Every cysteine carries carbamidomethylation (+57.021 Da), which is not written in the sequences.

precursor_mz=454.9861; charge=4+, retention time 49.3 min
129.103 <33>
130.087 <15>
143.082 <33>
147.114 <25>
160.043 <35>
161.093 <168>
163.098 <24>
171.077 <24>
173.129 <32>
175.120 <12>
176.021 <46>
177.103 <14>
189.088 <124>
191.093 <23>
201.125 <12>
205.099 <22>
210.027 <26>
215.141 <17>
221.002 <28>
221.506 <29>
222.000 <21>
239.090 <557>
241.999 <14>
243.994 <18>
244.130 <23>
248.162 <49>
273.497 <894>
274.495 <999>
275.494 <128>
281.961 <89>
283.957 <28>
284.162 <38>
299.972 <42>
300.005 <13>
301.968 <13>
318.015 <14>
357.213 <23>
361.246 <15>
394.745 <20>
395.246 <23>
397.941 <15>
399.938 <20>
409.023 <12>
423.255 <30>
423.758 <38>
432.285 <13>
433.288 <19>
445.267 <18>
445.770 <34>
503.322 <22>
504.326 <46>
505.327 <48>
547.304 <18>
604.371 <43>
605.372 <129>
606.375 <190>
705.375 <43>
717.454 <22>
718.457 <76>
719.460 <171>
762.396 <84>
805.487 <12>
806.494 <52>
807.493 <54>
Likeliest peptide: M[+15.9949]EEAARHSTALTALTAK
Conf.: 90%
PTMs: oxidation on M1; Elemental formula: C75H129N23O27S; Monoisotopic mass: 1815.9149 Da; Precursor error: +0.2 ppm; Share of listed intensity explained: 4%; Bonds covered: 5 of 16; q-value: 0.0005; Measured neutral mass: 1815.915 Da
What each peak is: 129.103 -> y1-H2O; 130.087 -> y1-NH3; 147.114 -> y1; 201.125 -> y2-NH3; 432.285 -> y4; 503.322 -> y5; 604.371 -> y6; 717.454 -> y7

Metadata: Digestion: trypsin. Spectrometer: Q Exactive.